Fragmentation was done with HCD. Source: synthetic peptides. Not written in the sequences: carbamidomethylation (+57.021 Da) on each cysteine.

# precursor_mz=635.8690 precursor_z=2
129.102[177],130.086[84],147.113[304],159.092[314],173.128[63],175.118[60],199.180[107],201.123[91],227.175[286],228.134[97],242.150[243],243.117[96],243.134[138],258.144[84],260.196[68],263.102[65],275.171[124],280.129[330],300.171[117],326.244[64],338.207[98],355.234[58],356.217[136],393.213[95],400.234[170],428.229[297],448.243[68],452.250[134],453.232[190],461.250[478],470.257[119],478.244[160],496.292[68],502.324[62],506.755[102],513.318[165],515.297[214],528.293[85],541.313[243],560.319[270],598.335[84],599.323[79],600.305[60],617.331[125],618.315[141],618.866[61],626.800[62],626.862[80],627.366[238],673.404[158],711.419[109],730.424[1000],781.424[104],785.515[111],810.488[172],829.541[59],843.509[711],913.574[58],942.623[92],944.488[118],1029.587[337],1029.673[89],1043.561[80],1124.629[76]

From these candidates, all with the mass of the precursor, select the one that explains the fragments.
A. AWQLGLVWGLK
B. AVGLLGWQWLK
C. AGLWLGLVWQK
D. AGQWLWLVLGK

Answer: C

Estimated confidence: 99%
Matched peaks: 147.11 y1, 275.17 y2, 461.25 y3, 560.32 y4, 673.40 y5, 730.42 y6, 843.51 y7, 1029.59 y8, 515.30 y8++, 242.15 b3, 428.23 b4, 541.31 b5, 598.34 b6, 711.42 b7, 810.49 b8, 1124.63 b10, 129.10 y1-H2O, 130.09 y1-NH3, 258.14 y2-NH3, 400.23 a4, 513.32 a5, 626.86 prec-H2O++, 300.17 int. LW, 159.09 Imm-W